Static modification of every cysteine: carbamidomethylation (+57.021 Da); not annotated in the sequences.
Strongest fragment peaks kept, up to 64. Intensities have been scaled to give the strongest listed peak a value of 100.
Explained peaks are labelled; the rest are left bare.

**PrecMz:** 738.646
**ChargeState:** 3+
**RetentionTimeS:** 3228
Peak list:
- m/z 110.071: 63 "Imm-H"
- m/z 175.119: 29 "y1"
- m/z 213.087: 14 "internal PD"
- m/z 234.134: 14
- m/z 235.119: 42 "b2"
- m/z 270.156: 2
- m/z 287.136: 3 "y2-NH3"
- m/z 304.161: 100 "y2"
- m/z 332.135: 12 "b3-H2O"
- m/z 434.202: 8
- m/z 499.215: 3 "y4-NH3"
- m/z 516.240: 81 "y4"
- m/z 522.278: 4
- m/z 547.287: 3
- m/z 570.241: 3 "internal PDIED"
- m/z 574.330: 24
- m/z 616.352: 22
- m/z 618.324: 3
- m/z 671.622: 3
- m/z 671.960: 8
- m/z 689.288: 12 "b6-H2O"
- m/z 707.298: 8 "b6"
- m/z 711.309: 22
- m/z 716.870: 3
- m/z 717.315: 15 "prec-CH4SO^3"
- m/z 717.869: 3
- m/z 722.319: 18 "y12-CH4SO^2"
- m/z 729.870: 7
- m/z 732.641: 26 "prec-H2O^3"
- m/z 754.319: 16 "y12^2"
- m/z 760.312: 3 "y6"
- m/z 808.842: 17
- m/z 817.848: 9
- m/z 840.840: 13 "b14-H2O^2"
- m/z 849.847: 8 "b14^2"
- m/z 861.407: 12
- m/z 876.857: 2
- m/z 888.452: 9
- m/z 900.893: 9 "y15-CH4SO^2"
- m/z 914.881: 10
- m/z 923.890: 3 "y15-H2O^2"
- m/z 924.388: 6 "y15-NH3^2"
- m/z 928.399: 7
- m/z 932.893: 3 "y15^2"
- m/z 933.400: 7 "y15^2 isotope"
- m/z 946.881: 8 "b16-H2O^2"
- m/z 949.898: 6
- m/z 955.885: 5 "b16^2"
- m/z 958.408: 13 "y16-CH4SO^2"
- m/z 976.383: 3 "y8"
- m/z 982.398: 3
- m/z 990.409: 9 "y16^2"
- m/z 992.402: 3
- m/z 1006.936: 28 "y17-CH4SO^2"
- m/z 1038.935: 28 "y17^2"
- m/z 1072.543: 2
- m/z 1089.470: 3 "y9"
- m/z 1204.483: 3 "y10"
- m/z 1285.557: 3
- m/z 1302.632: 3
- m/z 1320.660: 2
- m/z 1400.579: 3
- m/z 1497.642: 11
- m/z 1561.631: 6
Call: HPDIEDM[Oxidation]RDISEEDPDER, probability 0.99
Monoisotopic mass: 2212.9179 Da | Share of listed intensity explained: 72% | Order taken from the database: I4-D6, M7-R8, S11-E12, E13-D14, P15-D16

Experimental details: Conditions of this sample: organism: microbial mat metagenome (Epsilon- and Gammaproteobacteria); material: filamentous microbial biofilm; setting: shallow-water marine gas vent, about 3 m depth; extract: total protein, Laemmli buffer and urea, in-gel trypsin digest; method: label-free nanoLC-MS/MS, C18, Q Exactive HF, data-dependent acquisition. The digesting enzyme was trypsin.